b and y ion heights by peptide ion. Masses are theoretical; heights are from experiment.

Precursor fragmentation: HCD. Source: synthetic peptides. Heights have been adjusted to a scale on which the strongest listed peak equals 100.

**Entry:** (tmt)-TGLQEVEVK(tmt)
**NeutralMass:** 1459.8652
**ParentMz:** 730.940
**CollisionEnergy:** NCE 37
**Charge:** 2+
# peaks
Mz:376.276, intensity:100, id:y1
Mz:758.425, intensity:92, id:b5
Mz:986.536, intensity:79, id:b7
Mz:475.344, intensity:67, id:y2
Mz:604.387, intensity:60, id:y3
Mz:501.323, intensity:56, id:b3
Mz:629.382, intensity:53, id:b4
Mz:857.493, intensity:50, id:b6
Mz:388.239, intensity:49, id:b2
Mz:703.455, intensity:47, id:y4
Mz:331.218, intensity:45, id:b1
Mz:832.498, intensity:35, id:y5
Mz:1085.604, intensity:33, id:b8
Mz:960.556, intensity:28, id:y6
Mz:1130.662, intensity:26, id:y8
Mz:1073.640, intensity:8, id:y7

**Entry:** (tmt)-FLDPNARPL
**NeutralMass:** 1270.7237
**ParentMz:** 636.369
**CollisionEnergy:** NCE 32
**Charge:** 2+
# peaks
Mz:605.350, intensity:100, id:b3
Mz:667.389, intensity:98, id:y6
Mz:522.295, intensity:23, id:b7(2+)
Mz:229.155, intensity:10, id:y2
Mz:377.239, intensity:7, id:b1
Mz:490.323, intensity:4, id:b2
Mz:895.500, intensity:3, id:y8
Mz:570.822, intensity:2, id:b8(2+)
Mz:782.416, intensity:2, id:y7
Mz:816.445, intensity:2, id:b5
Mz:887.482, intensity:2, id:b6
Mz:456.293, intensity:1, id:y4

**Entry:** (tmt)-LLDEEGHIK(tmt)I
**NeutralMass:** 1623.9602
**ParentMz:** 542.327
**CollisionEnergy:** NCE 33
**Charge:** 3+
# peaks
Mz:489.360, intensity:100, id:y2
Mz:512.269, intensity:87, id:b7(2+)
Mz:602.444, intensity:66, id:y3
Mz:886.472, intensity:59, id:b6
Mz:571.365, intensity:28, id:b3
Mz:370.255, intensity:25, id:y4(2+)
Mz:398.766, intensity:20, id:y5(2+)
Mz:829.450, intensity:20, id:b5
Mz:700.408, intensity:19, id:b4
Mz:568.811, intensity:17, id:b8(2+)
Mz:527.808, intensity:13, id:y7(2+)
Mz:463.287, intensity:8, id:y6(2+)
Mz:1023.531, intensity:6, id:b7
Mz:343.254, intensity:5, id:b1
Mz:456.338, intensity:5, id:b2
Mz:796.524, intensity:5, id:y5
Mz:739.503, intensity:4, id:y4
Mz:641.864, intensity:3, id:y9(2+)
Mz:585.322, intensity:2, id:y8(2+)
Mz:132.102, intensity:1, id:y1
Mz:1136.615, intensity:1, id:b8

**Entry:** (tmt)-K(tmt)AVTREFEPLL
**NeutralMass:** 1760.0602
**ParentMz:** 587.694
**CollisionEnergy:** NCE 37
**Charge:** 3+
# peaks
Mz:710.422, intensity:100, id:b8(2+)
Mz:132.102, intensity:35, id:y1
Mz:342.239, intensity:31, id:y3
Mz:645.900, intensity:24, id:b7(2+)
Mz:379.270, intensity:22, id:b3(2+)
Mz:245.186, intensity:20, id:y2
Mz:329.736, intensity:20, id:b2(2+)
Mz:572.366, intensity:20, id:b6(2+)
Mz:758.948, intensity:20, id:b9(2+)
Mz:294.218, intensity:18, id:b1(2+)
Mz:429.794, intensity:12, id:b4(2+)
Mz:507.845, intensity:8, id:b5(2+)
Mz:587.428, intensity:6, id:b1
Mz:815.490, intensity:6, id:b10(2+)
Mz:1174.647, intensity:6, id:y10
Mz:1004.541, intensity:4, id:y8
Mz:1103.609, intensity:2, id:y9

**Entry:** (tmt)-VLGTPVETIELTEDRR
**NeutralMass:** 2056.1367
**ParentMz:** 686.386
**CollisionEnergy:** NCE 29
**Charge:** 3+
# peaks
Mz:166.114, intensity:100, id:y2(2+)
Mz:864.960, intensity:32, id:y15(2+)
Mz:1726.931, intensity:27, id:b14
Mz:331.220, intensity:24, id:y2
Mz:600.392, intensity:17, id:b4
Mz:942.020, intensity:17, id:b15(2+)
Mz:175.119, intensity:15, id:y1
Mz:223.627, intensity:15, id:y3(2+)
Mz:395.214, intensity:15, id:y6(2+)
Mz:566.801, intensity:15, id:y9(2+)
Mz:329.239, intensity:12, id:b1
Mz:808.418, intensity:12, id:y14(2+)
Mz:925.556, intensity:12, id:b7
Mz:729.383, intensity:10, id:y12(2+)
Mz:796.513, intensity:10, id:b6
Mz:1268.730, intensity:10, id:b10
Mz:918.464, intensity:7, id:y7
Mz:1026.603, intensity:7, id:b8
Mz:442.323, intensity:5, id:b2
Mz:676.337, intensity:2, id:y5
Mz:779.907, intensity:2, id:y13(2+)
Mz:789.421, intensity:2, id:y6

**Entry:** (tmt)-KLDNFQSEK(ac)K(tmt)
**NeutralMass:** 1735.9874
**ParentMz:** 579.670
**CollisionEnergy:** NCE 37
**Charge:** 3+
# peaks
Mz:376.276, intensity:100, id:y1
Mz:762.456, intensity:76, id:y4
Mz:700.419, intensity:74, id:b4
Mz:546.381, intensity:63, id:y2
Mz:586.376, intensity:52, id:b3
Mz:471.349, intensity:32, id:b2
Mz:675.424, intensity:31, id:y3
Mz:847.488, intensity:15, id:b5
Mz:424.247, intensity:13, id:b5(2+)
Mz:273.694, intensity:12, id:y2(2+)
Mz:890.514, intensity:10, id:y5
Mz:975.546, intensity:7, id:b6
Mz:293.692, intensity:3, id:b3(2+)
Mz:350.713, intensity:3, id:b4(2+)
Mz:381.732, intensity:3, id:y4(2+)
Mz:338.216, intensity:2, id:y3(2+)
Mz:1062.578, intensity:2, id:b7

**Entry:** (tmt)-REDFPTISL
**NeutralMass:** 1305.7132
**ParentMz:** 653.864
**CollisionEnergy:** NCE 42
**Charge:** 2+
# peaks
Mz:630.341, intensity:100, id:b3
Mz:437.735, intensity:96, id:b5(2+)
Mz:488.258, intensity:85, id:b6(2+)
Mz:219.134, intensity:70, id:y2
Mz:389.208, intensity:59, id:b4(2+)
Mz:132.102, intensity:41, id:y1
Mz:777.409, intensity:22, id:b4
Mz:975.510, intensity:22, id:b6
Mz:386.271, intensity:19, id:b1
Mz:544.801, intensity:11, id:b7(2+)
Mz:588.317, intensity:11, id:b8(2+)
Mz:515.314, intensity:7, id:b2

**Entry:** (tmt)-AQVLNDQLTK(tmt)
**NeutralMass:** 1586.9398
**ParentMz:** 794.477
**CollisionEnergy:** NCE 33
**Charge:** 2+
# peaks
Mz:429.266, intensity:100, id:b2
Mz:528.334, intensity:76, id:b3
Mz:718.466, intensity:68, id:y4
Mz:870.488, intensity:63, id:b6
Mz:376.276, intensity:62, id:y1
Mz:301.207, intensity:60, id:b1
Mz:477.323, intensity:54, id:y2
Mz:641.418, intensity:43, id:b4
Mz:1060.620, intensity:31, id:y7
Mz:947.536, intensity:29, id:y6
Mz:590.407, intensity:26, id:y3
Mz:755.461, intensity:20, id:b5
Mz:833.493, intensity:20, id:y5
Mz:998.547, intensity:19, id:b7
Mz:1111.631, intensity:12, id:b8
Mz:1159.688, intensity:11, id:y8
Mz:1287.747, intensity:7, id:y9
Mz:1212.679, intensity:6, id:b9

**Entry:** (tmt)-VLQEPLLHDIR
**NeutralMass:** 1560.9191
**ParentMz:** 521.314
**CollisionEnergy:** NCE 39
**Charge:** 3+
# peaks
Mz:288.203, intensity:100, id:y2
Mz:699.424, intensity:65, id:b4
Mz:570.381, intensity:51, id:b3
Mz:442.323, intensity:50, id:b2
Mz:653.373, intensity:35, id:y5
Mz:540.289, intensity:33, id:y4
Mz:329.239, intensity:30, id:b1
Mz:270.648, intensity:20, id:y4(2+)
Mz:863.510, intensity:20, id:y7
Mz:175.119, intensity:14, id:y1
Mz:403.230, intensity:14, id:y3
Mz:766.457, intensity:12, id:y6
Mz:909.561, intensity:9, id:b6
Mz:432.259, intensity:7, id:y7(2+)
Mz:327.190, intensity:5, id:y5(2+)
Mz:796.477, intensity:4, id:b5
Mz:383.732, intensity:2, id:y6(2+)
Mz:637.869, intensity:2, id:b9(2+)
Mz:1022.645, intensity:2, id:b7
Mz:992.552, intensity:1, id:y8

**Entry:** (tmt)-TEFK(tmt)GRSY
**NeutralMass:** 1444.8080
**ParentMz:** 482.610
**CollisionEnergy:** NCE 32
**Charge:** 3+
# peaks
Mz:482.797, intensity:100, id:b4(2+)
Mz:493.785, intensity:49, id:y6(2+)
Mz:511.308, intensity:46, id:b5(2+)
Mz:460.260, intensity:44, id:b2
Mz:269.113, intensity:31, id:y2
Mz:182.081, intensity:29, id:y1
Mz:558.306, intensity:21, id:y7(2+)
Mz:331.218, intensity:11, id:b1
Mz:607.329, intensity:6, id:b3
Mz:420.250, intensity:5, id:y5(2+)
Mz:589.358, intensity:2, id:b6(2+)
Mz:839.494, intensity:2, id:y5

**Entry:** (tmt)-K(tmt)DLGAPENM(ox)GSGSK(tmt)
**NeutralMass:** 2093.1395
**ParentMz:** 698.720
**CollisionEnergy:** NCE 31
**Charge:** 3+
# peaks
Mz:472.302, intensity:100, id:b5(2+)
Mz:664.383, intensity:100, id:y5
Mz:943.598, intensity:100, id:b5
Mz:351.731, intensity:92, id:b2(2+)
Mz:576.282, intensity:92, id:y9(2+)
Mz:642.372, intensity:67, id:b8(2+)
Mz:520.329, intensity:50, id:y3
Mz:585.350, intensity:50, id:b7(2+)
Mz:715.889, intensity:42, id:b9(2+)
Mz:607.361, intensity:33, id:y4
Mz:436.784, intensity:25, id:b4(2+)
Mz:376.276, intensity:17, id:y1
Mz:408.273, intensity:17, id:b3(2+)
Mz:463.234, intensity:17, id:y7(2+)
Mz:463.308, intensity:17, id:y2
Mz:520.829, intensity:17, id:b6(2+)
Mz:702.455, intensity:17, id:b2
Mz:744.400, intensity:17, id:b10(2+)
Mz:787.916, intensity:17, id:b11(2+)
Mz:811.418, intensity:17, id:y6
Mz:872.561, intensity:17, id:b4
Mz:925.461, intensity:17, id:y7
Mz:1151.556, intensity:17, id:y9
Mz:1169.693, intensity:17, id:b7
Mz:1392.699, intensity:8, id:y12

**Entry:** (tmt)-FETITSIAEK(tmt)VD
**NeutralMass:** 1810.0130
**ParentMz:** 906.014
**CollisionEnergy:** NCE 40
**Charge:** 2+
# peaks
Mz:506.281, intensity:100, id:b2
Mz:607.329, intensity:96, id:b3
Mz:720.413, intensity:66, id:b4
Mz:377.239, intensity:65, id:b1
Mz:790.451, intensity:59, id:y5
Mz:908.493, intensity:51, id:b6
Mz:590.371, intensity:41, id:y3
Mz:821.461, intensity:38, id:b5
Mz:1092.614, intensity:30, id:b8
Mz:719.414, intensity:24, id:y4
Mz:990.567, intensity:19, id:y7
Mz:789.961, intensity:14, id:b10(2+)
Mz:903.535, intensity:13, id:y6
Mz:1021.577, intensity:13, id:b7
Mz:1434.789, intensity:12, id:y11

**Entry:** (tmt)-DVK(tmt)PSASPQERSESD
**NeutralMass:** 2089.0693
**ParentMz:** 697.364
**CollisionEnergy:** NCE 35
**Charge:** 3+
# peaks
Mz:572.342, intensity:100, id:b7(2+)
Mz:401.265, intensity:90, id:b3(2+)
Mz:345.197, intensity:61, id:b1
Mz:1289.560, intensity:53, id:y12
Mz:684.898, intensity:49, id:b9(2+)
Mz:873.447, intensity:48, id:y14(2+)
Mz:528.826, intensity:43, id:b6(2+)
Mz:947.406, intensity:35, id:y8
Mz:749.419, intensity:33, id:b10(2+)
Mz:493.308, intensity:26, id:b5(2+)
Mz:593.253, intensity:23, id:y5
Mz:444.266, intensity:21, id:b2
Mz:823.913, intensity:21, id:y13(2+)
Mz:221.077, intensity:20, id:y2
Mz:1034.438, intensity:15, id:y9
Mz:474.207, intensity:10, id:y8(2+)
Mz:1105.476, intensity:10, id:y10
Mz:1192.508, intensity:8, id:y11
Mz:449.792, intensity:7, id:b4(2+)
Mz:801.523, intensity:7, id:b3
Mz:134.045, intensity:6, id:y1
Mz:722.295, intensity:6, id:y6
Mz:850.354, intensity:5, id:y7
Mz:645.284, intensity:4, id:y12(2+)
Mz:1143.677, intensity:2, id:b7

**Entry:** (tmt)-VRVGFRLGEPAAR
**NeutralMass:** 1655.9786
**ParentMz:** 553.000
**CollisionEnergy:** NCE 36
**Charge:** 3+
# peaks
Mz:175.119, intensity:100, id:y1
Mz:414.246, intensity:89, id:y4
Mz:622.377, intensity:61, id:b9(2+)
Mz:741.941, intensity:49, id:b12(2+)
Mz:713.394, intensity:40, id:y7
Mz:472.803, intensity:26, id:b6(2+)
Mz:706.422, intensity:26, id:b11(2+)
Mz:600.310, intensity:17, id:y6
Mz:586.830, intensity:11, id:y11(2+)
Mz:329.239, intensity:7, id:b1
Mz:537.296, intensity:6, id:y10(2+)
Mz:557.856, intensity:6, id:b8(2+)
Mz:246.156, intensity:5, id:y2
Mz:664.881, intensity:5, id:y12(2+)
Mz:670.904, intensity:4, id:b10(2+)
Mz:207.627, intensity:3, id:y4(2+)